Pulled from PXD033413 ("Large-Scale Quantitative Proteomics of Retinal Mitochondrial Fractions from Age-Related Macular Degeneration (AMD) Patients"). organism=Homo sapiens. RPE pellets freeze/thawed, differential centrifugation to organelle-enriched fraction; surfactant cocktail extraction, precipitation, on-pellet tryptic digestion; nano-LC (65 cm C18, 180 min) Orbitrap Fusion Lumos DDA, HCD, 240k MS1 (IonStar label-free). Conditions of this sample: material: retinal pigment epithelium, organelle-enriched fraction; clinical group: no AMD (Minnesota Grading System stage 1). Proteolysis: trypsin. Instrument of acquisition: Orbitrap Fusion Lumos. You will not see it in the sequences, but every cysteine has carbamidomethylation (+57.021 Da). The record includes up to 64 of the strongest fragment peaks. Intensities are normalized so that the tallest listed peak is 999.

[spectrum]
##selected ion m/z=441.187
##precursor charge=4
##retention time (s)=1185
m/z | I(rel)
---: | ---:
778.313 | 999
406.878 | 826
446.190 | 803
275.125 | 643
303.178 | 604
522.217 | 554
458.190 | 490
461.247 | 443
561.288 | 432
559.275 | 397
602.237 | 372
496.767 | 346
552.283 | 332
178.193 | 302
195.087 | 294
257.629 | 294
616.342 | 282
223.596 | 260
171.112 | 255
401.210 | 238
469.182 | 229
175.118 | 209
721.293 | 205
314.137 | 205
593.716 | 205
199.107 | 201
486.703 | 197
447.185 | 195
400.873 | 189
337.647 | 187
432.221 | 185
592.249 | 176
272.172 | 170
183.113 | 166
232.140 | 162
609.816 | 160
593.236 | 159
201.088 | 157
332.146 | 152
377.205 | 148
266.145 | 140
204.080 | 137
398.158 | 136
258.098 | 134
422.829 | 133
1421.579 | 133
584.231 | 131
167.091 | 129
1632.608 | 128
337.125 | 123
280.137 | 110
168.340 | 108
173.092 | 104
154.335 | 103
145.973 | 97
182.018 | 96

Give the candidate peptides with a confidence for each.
HHGNLCAGHGECEAGR (high, 99%)

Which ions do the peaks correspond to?
y1 at 175.118; y2 at 232.140; y3 at 303.178; y4 at 432.221; y5 at 592.249; y6 at 721.293; y7 at 778.313; y8^2 at 458.190; y9^2 at 486.703; y10^2 at 522.217; y11^2 at 602.237; b2 at 275.125; b3 at 332.146; b4 at 446.190; b4^2 at 223.596; b5 at 559.275; b5^2 at 280.137; y11-H2O^2 at 593.236; y11-NH3^2 at 593.716; b3-H2O at 314.137; int(HG-CO) at 167.091; int(EA-CO) at 173.092; int(HG) at 195.087; int(EA) at 201.088

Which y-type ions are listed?
y1, y2, y3, y4, y5, y6, y7, y8, y9, y10 and y11.

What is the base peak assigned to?
The signal at m/z 778.313 corresponds to y7, namely the last 7 residues (GECEAGR), charge 1+.